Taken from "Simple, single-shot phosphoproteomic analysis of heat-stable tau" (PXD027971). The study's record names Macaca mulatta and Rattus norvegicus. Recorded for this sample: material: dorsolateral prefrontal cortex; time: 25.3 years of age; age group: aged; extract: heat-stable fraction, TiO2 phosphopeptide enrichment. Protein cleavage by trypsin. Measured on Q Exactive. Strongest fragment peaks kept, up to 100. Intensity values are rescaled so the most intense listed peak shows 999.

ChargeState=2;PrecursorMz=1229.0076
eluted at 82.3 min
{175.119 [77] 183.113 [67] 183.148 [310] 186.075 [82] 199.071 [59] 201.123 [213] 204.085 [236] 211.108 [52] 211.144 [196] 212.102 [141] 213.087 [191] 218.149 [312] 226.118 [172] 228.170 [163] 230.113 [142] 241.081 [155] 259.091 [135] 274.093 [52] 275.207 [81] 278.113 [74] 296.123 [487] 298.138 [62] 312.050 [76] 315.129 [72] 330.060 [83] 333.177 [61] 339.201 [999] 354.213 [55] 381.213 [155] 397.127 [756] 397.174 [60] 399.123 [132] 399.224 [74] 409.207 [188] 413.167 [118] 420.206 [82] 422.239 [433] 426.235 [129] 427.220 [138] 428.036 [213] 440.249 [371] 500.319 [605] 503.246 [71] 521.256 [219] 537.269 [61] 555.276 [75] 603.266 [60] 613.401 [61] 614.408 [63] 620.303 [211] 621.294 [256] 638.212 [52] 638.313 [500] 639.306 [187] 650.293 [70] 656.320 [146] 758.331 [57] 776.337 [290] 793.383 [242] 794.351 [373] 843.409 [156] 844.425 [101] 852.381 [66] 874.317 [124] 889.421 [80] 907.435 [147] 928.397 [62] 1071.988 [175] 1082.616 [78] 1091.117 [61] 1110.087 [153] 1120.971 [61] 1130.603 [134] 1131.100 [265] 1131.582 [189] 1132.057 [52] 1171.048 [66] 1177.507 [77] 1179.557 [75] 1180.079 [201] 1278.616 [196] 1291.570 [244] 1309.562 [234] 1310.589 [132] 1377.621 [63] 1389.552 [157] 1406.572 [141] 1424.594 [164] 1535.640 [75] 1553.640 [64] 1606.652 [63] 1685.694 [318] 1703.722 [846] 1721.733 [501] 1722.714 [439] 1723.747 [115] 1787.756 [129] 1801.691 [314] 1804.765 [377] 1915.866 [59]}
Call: ESPLQTPAEDGS[+79.9663]EELGSETSDAK
Match probability: 80%
Lower-ranked matches: ESPLQTPAEDGSEELGS[+79.9663]ETSDAK, probability 10%; ESPLQT[+79.9663]PAEDGSEELGSETSDAK, probability 10%
Localization is not certain.
Observed mass: 2456.001 Da
Fragment matches (best match): 339.201: internal PLQ, 1703.722: y_17-H3PO4, 638.313: b_6-H2O, 296.123: b_3-H2O, 1804.765: y_18-H3PO4, 794.351: y_8, 440.249: internal PLQT, 1801.691: y_17, 218.149: y_2, 776.337: y_8-H2O, 1291.570: y_13-H3PO4, 521.256: y_5, 201.123: y_2-NH3, 409.207: b_4-H2O, 639.306: b_6-NH3, 1071.988: y_21-H3PO4++, 1389.552: y_13, 907.435: y_9, 656.320: b_6, 1406.572: y_14-H3PO4, 427.220: b_4, 426.235: internal SPLQ, 413.167: internal PAED, 420.206: y_4, 889.421: y_9-H2O, 1535.640: y_15-H3PO4, 555.276: b_5, 399.224: a_4, 503.246: y_5-H2O, 650.293: y_6, 1606.652: y_16-H3PO4, 298.138: internal PAE, 333.177: y_3, 537.269: b_5-H2O, 1120.971: y_21++, 199.071: b_2-H2O